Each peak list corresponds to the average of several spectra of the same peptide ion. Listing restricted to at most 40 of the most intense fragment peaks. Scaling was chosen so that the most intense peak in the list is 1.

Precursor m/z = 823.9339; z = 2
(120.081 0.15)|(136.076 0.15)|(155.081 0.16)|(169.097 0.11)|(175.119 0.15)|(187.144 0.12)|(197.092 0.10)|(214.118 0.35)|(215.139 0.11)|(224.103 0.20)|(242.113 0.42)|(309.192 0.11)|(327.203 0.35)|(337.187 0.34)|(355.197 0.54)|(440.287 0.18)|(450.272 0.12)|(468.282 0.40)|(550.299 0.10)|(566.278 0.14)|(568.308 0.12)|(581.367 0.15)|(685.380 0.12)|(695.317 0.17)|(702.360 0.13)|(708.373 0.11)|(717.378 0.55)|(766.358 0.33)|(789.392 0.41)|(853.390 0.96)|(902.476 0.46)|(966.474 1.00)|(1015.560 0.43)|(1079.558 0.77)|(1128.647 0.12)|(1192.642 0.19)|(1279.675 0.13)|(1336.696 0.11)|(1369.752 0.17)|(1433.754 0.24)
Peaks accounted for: y1 +R (175.12), y4 +MM[Oxidation]L (566.28), y5 +E (695.32), y6 +A (766.36), y7 +S (853.39), y8 +L (966.47), y9 +I (1079.56), y10 +I (1192.64), y11 +S (1279.68), y12 +G (1336.70), y13 +P (1433.75), y13^2 (717.38), b2 +VN (214.12), b6 (568.31), y6-64 (702.36), y7-64 (789.39), y8-64 (902.48), y9-64 (1015.56), y10-64 (1128.65), y13-64 (1369.75), y13-64^2 (685.38), y13-18^2 (708.37), b2-17 (197.09), b6-18 (550.30), internal PG (155.08), internal PGS-18 (224.10), internal PGS (242.11), internal PGSI (355.20), internal PGSII (468.28), internal PGSIIL (581.37)
Rank 1: VNPGSIILSAEMM[Oxidation]LR
ID confidence: 60%
Not ruled out: VNPGSIILSAEM[Oxidation]MLR 40%
From protein: Isocitrate dehydrogenase [NADP] (icd, P08200)
Protein positions: 351-365

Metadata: Species of origin: Escherichia coli. Fragmented using HCD.